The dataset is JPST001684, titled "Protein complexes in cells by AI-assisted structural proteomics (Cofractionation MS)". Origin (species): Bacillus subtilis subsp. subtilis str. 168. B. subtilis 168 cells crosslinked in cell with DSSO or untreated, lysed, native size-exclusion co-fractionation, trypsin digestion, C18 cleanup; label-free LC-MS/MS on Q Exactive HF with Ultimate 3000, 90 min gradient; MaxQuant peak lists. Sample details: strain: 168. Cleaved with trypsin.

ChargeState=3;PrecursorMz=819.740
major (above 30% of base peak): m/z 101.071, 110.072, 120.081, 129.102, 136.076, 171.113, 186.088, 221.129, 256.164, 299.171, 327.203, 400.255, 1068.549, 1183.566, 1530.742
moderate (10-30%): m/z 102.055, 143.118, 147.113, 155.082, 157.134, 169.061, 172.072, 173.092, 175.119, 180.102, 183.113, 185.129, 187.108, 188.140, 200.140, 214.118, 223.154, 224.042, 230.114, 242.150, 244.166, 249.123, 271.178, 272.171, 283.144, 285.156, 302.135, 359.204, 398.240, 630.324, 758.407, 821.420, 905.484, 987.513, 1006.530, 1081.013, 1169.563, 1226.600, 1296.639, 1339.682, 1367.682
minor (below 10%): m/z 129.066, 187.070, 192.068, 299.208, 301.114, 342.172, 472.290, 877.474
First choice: LGQVNGETQYALDYFKQE(+14.02)SPR - 85%
Formula: C109H165N29O36
Calculated mass: 2456.1972 Da
Backbone bonds with an ion: 14 of 20
Protein: Manganese-dependent inorganic pyrophosphatase (ppaC, P37487)
Observed mass: 2456.198 Da
Fragment matches: 175.119 is y1 | 272.171 is y2 | 359.204 is y3 | 180.102 is y3^2 | 630.324 is y5 | 758.407 is y6 | 905.484 is y7 | 1068.549 is y8 | 1183.566 is y9 | 1296.639 is y10 | 1367.682 is y11 | 1530.742 is y12 | 171.113 is b2 | 299.171 is b3 | 398.240 is b4 | 342.172 is y3-17 | 143.118 is a2 | 271.178 is a3 | 285.156 is int GQV | 301.114 is int NGE | 101.071 is immonium Q | 102.055 is immonium E | 120.081 is immonium F | 136.076 is immonium Y